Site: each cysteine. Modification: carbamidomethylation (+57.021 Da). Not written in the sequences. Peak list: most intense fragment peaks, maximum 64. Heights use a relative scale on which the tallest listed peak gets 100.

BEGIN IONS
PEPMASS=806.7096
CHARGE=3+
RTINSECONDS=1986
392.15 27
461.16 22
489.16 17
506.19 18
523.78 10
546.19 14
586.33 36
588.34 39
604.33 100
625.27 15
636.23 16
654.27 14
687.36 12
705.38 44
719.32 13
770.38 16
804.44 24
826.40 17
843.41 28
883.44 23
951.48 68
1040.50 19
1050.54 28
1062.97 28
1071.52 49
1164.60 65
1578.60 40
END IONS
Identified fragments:
604.33,y5
705.38,y6
804.44,y7
951.48,y8
1050.54,y9
1164.60,y10
883.44,y16(2+)
1071.52,y19(2+)
392.15,b3
506.19,b4
586.33,y5-H2O
687.36,y6-H2O
489.16,b4-NH3
636.23,b5-NH3
Candidates:
1. FEDNFDATSNLNVM(+15.99)VTP(+15.99)TDKK - more likely than not
Measured neutral mass: 2417.107 Da

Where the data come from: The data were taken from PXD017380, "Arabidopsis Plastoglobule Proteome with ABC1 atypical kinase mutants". Source species: Arabidopsis thaliana. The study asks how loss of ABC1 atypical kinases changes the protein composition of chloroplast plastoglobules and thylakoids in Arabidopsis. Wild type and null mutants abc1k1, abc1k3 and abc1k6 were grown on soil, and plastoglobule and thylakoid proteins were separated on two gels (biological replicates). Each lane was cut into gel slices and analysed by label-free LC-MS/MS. The sample: strain: Col-0; time: 2.5 weeks growth; medium: soil, 16 hour photoperiod. Digestion enzyme: trypsin. MS used: Q Exactive.